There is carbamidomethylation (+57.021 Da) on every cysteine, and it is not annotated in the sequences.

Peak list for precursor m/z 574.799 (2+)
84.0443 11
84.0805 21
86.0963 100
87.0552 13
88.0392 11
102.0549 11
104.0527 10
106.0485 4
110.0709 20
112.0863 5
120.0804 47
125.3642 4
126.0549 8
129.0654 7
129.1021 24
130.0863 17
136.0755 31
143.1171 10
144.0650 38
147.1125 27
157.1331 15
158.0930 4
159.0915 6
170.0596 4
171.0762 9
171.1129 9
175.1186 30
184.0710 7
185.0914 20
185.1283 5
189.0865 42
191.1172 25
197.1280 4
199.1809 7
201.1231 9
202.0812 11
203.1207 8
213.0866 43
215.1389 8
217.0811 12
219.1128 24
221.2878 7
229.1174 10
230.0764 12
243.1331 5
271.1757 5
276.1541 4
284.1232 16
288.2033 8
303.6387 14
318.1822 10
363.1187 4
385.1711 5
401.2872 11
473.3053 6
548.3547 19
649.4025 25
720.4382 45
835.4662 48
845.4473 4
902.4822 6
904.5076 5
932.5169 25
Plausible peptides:
1. DTPDATFLLR 0.99
Modified residues: none
Chemical formula: C51H81N13O17
Bond coverage: 8 of 9
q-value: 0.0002
Organism: Homo sapiens
Observed mass: 1147.583 Da
Fragment annotation:
m/z 86.0963: imm(L/I)
m/z 88.0392: a1
m/z 112.0863: imm(R-NH3)
m/z 120.0804: imm(F)
m/z 158.0930: y1-NH3
m/z 175.1186: y1
m/z 185.0914: internal-PD-CO
m/z 189.0865: a2
m/z 213.0866: internal-PD
m/z 217.0811: b2
m/z 271.1757: y2-NH3
m/z 284.1232: internal-PDA
m/z 288.2033: y2
m/z 385.1711: internal-TPDA
m/z 401.2872: y3
m/z 548.3547: y4
m/z 649.4025: y5
m/z 720.4382: y6
m/z 835.4662: y7
m/z 932.5169: y8

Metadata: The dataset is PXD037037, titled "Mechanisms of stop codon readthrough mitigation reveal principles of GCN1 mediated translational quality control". Organisms in this study: Caenorhabditis elegans and Homo sapiens. Digestion protease: trypsin. Instrument: Q Exactive HF; fragmentation: HCD.